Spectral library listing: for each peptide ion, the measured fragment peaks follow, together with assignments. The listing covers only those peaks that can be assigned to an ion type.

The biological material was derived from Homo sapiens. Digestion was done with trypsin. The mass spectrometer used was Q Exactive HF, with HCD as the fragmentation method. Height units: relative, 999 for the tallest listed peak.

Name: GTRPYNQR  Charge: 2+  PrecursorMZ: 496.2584
112.09 167 Imm-R-NH3
131.08 125 a2
141.07 97 b2-H2O
158.09 70 y1-NH3
159.08 186 b2
175.12 398 y1
287.18 67 a3
298.15 55 b3-NH3
303.18 60 y2
315.18 329 b3
339.17 93 y5(2+)
400.20 70 y3-NH3
408.71 56 y6-NH3(2+)
409.21 57 y6-NH3(2+)+i
417.22 67 y3
487.25 59 precursor-H2O(2+)
487.75 117 precursor-NH3(2+)
575.29 83 b5
580.28 94 y4
660.31 75 y5-NH3
677.34 999 y5
689.34 155 b6
789.40 105 a7
816.41 104 y6-NH3
817.39 133 b7
How sure: 99%

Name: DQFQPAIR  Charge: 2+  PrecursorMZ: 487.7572
112.09 91 Imm-R-NH3
120.08 409 Imm-F
158.09 168 y1-NH3
175.12 904 y1
216.10 71 a2
226.08 111 b2-H2O
227.07 193 b2-NH3
244.09 667 b2
271.18 116 y2-NH3
282.18 57 int(PAI)
288.21 96 y2
359.24 133 y3
391.16 103 b3
439.27 93 y4-NH3
456.29 999 y4
567.33 108 y5-NH3
584.35 247 y5
731.42 839 y6
How sure: 99%